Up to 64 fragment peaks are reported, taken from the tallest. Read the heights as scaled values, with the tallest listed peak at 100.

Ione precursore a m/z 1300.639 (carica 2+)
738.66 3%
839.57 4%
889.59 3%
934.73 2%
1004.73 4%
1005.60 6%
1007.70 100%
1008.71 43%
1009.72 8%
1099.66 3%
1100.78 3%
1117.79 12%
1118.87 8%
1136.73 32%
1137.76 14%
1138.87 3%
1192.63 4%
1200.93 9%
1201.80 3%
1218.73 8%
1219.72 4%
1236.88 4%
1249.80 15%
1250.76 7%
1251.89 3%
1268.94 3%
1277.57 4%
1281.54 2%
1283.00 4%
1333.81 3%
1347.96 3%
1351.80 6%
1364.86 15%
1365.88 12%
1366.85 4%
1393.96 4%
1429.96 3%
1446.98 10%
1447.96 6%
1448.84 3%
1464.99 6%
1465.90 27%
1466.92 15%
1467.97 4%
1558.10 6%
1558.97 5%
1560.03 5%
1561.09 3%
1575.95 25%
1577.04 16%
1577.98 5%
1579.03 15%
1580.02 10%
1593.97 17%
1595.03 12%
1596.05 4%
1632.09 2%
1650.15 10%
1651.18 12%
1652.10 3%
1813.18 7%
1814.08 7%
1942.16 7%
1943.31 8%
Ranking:
1. TVSGNTVEYALTDLEPATE[+57.0215]YTLR (0.70)
2. something else (0.30)
Precursor neutral mass: 2599.263 Da
What each peak is: 1007.70: y8 | 1008.71: y8+i | 1136.73: y9 | 1465.90: y12 | 1575.95: b15-H2O | 1593.97: b15 | 1577.04: b15-H2O+i | 1579.03: y13 | 1249.80: y10 | 1364.86: y11 | 1466.92: y12+i | 1137.76: y9+i | 1595.03: b15+i | 1651.18: y14+i | 1365.88: y11+i | 1117.79: b11-H2O | 1650.15: y14 | 1580.02: y13+i | 1446.98: b14-H2O | 1200.93: y21²⁺ | 1218.73: b12-H2O | 1118.87: b11-H2O+i | 1943.31: y16+i | 1250.76: y10+i | 1813.18: y15 | 1814.08: y15+i | 1942.16: y16 | 1005.60: b10-NH3 | 1464.99: b14 | 1351.80: b13 | 1004.73: b10-H2O | 839.57: y6 | 1236.88: b12 | 738.66: y5 | 1333.81: b13-H2O | 934.73: b9-NH3 | 1632.09: y14-H2O

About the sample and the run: The sample under study is from Homo sapiens. Sample conditions: material: carotid atherosclerotic plaque tissue; clinical group: carotid atherosclerosis; method: SDS-PAGE in-gel tryptic digest, label-free LC-MS/MS; fraction: gel band 1. The digest was prepared with trypsin. Ion dissociation was performed by CID. Low-resolution MS/MS; allow 0.5 m/z on fragment masses.